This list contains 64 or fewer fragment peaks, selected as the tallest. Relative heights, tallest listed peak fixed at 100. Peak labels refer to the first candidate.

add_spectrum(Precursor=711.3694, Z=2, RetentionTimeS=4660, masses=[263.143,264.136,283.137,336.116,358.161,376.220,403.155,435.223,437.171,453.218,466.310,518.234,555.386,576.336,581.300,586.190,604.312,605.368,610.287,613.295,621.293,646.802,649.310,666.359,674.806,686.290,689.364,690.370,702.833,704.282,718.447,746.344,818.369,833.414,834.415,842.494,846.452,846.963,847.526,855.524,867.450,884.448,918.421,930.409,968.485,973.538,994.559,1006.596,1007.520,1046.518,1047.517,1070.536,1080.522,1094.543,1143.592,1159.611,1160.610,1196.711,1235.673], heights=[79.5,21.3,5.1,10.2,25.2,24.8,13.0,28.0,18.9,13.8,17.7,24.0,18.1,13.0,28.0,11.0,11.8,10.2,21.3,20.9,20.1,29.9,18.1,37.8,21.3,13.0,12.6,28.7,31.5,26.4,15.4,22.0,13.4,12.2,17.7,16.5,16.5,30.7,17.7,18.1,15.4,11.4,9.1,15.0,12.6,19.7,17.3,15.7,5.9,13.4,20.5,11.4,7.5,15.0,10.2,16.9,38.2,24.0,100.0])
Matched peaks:
- y2 +PF, 263.143
- y3 +L, 376.220
- y5 +TK, 605.368
- y6 +L, 718.447
- y8 +FE, 994.559
- y11 +PGS, 1235.673
- b7, 704.282
- b9 +LT, 918.421
- b10 +K, 1046.518
- b11 +L, 1159.611
- b7-H2O, 686.290
Assignment: ADPGSFELTKLPF
Confidence in the match: 0.99
Mods: none
Calculated monoisotopic mass: 1420.7238 Da
Precursor error: +0.3 ppm
Bond coverage: 7 of 12
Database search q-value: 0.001
Specificity: one end was not made by the enzyme
Order not fixed by the main ion series: A1-D2, P3-S5, F6-E7, P12-F13

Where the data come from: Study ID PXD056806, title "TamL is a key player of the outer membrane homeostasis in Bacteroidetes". The sample comes from Flavobacterium johnsoniae. Experimental condition: medium: CYE medium. Digestion protease: trypsin. Acquisition instrument: timsTOF Pro.